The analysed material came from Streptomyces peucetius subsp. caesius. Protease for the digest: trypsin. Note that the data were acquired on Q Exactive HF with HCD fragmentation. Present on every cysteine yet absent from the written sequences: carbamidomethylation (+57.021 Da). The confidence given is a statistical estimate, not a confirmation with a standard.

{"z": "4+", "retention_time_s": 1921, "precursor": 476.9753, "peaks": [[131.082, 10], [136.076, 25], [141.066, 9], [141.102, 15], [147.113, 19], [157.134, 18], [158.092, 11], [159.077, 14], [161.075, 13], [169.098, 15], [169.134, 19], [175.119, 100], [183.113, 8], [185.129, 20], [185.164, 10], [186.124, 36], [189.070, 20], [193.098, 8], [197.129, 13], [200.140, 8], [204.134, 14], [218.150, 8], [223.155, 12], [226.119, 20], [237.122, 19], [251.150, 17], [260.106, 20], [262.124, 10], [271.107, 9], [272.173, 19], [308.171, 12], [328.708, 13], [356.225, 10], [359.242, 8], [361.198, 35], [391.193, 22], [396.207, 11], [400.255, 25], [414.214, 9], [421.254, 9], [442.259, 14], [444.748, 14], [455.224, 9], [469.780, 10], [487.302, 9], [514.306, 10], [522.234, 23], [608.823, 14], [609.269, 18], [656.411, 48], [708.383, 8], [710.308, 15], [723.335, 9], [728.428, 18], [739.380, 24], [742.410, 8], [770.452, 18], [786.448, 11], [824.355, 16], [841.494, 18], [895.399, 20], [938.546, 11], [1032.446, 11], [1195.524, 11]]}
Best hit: TGMAVHLYHANTSMTDR
Conf.: firm, 99%
Could also be: none
PTMs: none; Chemical formula: C79H125N25O26S2; Calculated mass: 1903.8669 Da; Mass error: +2.7 ppm; Backbone bonds with an ion: 11 of 16; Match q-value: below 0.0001; Measured neutral mass: 1903.872 Da; Order taken from the database: T1-G2, M3-V5, H6-L7, T15-D16
Peak identities: 175.119 [y1], 391.193 [y3], 522.234 [y4], 609.269 [y5], 710.308 [y6], 824.355 [y7], 895.399 [y8], 1032.446 [y9], 1195.524 [y10], 723.335 [y12(2+)], 159.077 [b2], 158.092 [y1-17], 141.066 [b2-18], 131.082 [a2], 262.124 [a3], 260.106 [internal-GMA], 308.171 [internal-AVH], 414.214 [internal-HLY], 421.254 [internal-AVHL], 136.076 [immonium Y]